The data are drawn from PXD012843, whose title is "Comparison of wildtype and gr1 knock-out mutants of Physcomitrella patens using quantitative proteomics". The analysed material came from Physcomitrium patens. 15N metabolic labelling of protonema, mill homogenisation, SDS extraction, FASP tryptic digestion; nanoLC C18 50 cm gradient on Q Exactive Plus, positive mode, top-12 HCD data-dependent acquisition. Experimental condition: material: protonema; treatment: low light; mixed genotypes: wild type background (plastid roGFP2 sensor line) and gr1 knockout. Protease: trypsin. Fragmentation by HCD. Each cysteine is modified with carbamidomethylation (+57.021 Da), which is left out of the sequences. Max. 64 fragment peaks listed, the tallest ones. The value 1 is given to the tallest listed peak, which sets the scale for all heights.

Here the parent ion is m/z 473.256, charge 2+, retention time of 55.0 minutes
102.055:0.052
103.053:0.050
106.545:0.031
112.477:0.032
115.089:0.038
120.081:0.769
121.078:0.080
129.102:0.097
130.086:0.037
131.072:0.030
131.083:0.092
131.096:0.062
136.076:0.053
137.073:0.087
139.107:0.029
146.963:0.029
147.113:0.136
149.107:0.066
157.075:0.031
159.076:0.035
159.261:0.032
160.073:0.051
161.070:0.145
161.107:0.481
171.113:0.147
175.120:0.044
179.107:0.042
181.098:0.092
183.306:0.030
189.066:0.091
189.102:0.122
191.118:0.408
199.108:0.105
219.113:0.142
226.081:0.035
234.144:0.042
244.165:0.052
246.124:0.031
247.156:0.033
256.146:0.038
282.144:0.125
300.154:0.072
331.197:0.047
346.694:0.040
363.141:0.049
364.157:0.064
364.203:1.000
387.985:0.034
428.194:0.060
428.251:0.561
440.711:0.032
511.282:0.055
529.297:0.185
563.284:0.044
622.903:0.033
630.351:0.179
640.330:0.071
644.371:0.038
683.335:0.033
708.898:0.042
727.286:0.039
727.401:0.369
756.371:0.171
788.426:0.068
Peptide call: FAPTTPPSK
Estimated confidence: secure
Modified residues: none
Formula: C44H68N10O13
Bond coverage: 7 of 8
Precursor neutral mass: 944.497 Da
Fragment matches: 364.203 [y7++] | 120.081 [immonium F] | 428.251 [y4+] | 191.118 [a2+] | 727.401 [y7+] | 529.297 [y5+] | 630.351 [y6+] | 171.113 [internal PT-CO] | 219.113 [b2+] | 147.113 [y1+] | 282.144 [internal PPS] | 199.108 [internal PT] | 129.102 [y1-H2O+] | 181.098 [internal PT-H2O] | 300.154 [internal PTT] | 331.197 [y3+] | 234.144 [y2+] | 256.146 [y5-H2O++] | 130.086 [y1-NH3+]